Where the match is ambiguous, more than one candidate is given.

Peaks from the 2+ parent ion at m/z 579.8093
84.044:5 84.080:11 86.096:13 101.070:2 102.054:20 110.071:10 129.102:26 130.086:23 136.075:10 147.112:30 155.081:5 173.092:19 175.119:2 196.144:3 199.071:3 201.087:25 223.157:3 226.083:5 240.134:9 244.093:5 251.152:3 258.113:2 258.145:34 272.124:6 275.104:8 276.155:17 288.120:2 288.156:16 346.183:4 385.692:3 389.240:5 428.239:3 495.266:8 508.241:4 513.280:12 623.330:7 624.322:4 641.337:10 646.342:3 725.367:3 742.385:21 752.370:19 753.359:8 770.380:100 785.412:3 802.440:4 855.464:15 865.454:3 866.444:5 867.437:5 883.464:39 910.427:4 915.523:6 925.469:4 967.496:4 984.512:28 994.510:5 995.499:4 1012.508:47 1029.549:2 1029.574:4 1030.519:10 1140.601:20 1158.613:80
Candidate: ENLRQEIEK, almost certain
Modifications: none
Molecular formula: C48H83N15O18
Calculated monoisotopic mass: 1157.6041 Da
Error: -0.0 ppm
Bond coverage: 8 of 8
From protein: Desmoplakin (DSP, P15924)
Protein positions: 1778-1786
Precursor neutral mass: 1157.604 Da
Residues whose order the peaks leave open: none
Fragment ions: 84.044 Imm-E-H2O, 84.080 Imm-K-NH3, 86.096 Imm-L/I, 101.070 Imm-Q, 102.054 a1, 129.102 y1-H2O, 130.086 y1-NH3, 147.112 y1, 226.083 b2-H2O, 244.093 b2, 258.145 y2-H2O, 276.155 y2, 385.692 b6²⁺, 389.240 y3, 495.266 b4-H2O, 513.280 b4, 623.330 b5-H2O, 641.337 b5, 646.342 y5, 742.385 a6, 752.370 b6-H2O, 753.359 b6-NH3, 770.380 b6, 785.412 y6-NH3, 802.440 y6, 855.464 a7, 865.454 b7-H2O, 866.444 b7-NH3, 883.464 b7, 915.523 y7, 984.512 a8, 1012.508 b8, 1029.574 y8, 1158.613 parent

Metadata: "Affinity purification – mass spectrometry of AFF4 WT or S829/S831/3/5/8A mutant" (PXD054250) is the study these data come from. Sample source (organism): Homo sapiens. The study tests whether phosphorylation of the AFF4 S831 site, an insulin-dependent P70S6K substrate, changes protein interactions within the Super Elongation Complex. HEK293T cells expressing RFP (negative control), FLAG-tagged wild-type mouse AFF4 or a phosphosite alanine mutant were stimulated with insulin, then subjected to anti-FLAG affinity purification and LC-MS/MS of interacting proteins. Experimental condition: strain: HEK293T; material: cells; treatment: insulin; dose: 100 nM; time: 30 min; extract: anti-FLAG immunoprecipitation. Digestion: trypsin. The mass spectrometer was Orbitrap Fusion Lumos. Fragment peaks have been charge-reduced to 1+ wherever their charge could be determined.